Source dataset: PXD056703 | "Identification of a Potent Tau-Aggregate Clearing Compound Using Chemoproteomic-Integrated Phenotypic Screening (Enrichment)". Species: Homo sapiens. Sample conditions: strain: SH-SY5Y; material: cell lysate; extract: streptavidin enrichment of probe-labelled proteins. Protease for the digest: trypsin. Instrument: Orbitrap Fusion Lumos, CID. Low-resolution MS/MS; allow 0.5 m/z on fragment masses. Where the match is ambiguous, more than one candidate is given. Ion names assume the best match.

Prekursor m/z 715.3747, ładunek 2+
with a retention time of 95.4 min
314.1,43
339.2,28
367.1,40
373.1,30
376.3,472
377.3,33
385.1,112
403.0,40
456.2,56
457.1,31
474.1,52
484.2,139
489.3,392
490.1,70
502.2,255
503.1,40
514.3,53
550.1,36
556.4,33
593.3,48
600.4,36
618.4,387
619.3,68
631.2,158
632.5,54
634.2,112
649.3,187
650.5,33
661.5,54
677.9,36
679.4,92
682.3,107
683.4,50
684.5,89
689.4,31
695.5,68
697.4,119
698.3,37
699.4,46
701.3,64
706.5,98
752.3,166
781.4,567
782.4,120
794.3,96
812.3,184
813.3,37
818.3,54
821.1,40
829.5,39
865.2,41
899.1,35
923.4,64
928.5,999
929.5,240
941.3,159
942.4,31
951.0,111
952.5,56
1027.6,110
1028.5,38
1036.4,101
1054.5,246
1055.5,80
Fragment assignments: 376.3 = y1 +K(tmt), 489.3 = y2 +L, 618.4 = y3 +E, 781.4 = y4 +Y, 928.5 = y5 +F, 1027.6 = y6 +V, 514.3 = y6(2+), 403.0 = b4, 502.2 = b5 +V, 649.3 = b6 +F, 812.3 = b7 +Y, 941.3 = b8 +E, 1054.5 = b9 +L, 600.4 = y3-H2O, 314.1 = b3-H2O, 385.1 = b4-H2O, 484.2 = b5-H2O, 631.2 = b6-H2O, 794.3 = b7-H2O, 923.4 = b8-H2O, 1036.4 = b9-H2O, 706.5 = prec-H2O(2+), 377.3 = y1 M+1, 490.1 = y2 M+1, 503.1 = b5 M+1, 619.3 = y3 M+1, 782.4 = y4 M+1, 813.3 = b7 M+1, 929.5 = y5 M+1, 942.4 = b8 M+1, 1028.5 = y6 M+1, 1055.5 = b9 M+1
Peptide matches:
  EDSAVFYELK(tmt), 99%
PTMs: a TMT 6/10/11-plex tag on K10
Chemical formula: C63[13C]4H101N12[15N]O21
Calculated mass: 1428.7340 Da
Mass error: +0.6 ppm
Explained intensity: 75%
Cleavages seen: 6 of 9
Protein's organism: Homo sapiens
Neutral mass: 1428.735 Da
Order not shown by the fragments: E1-A4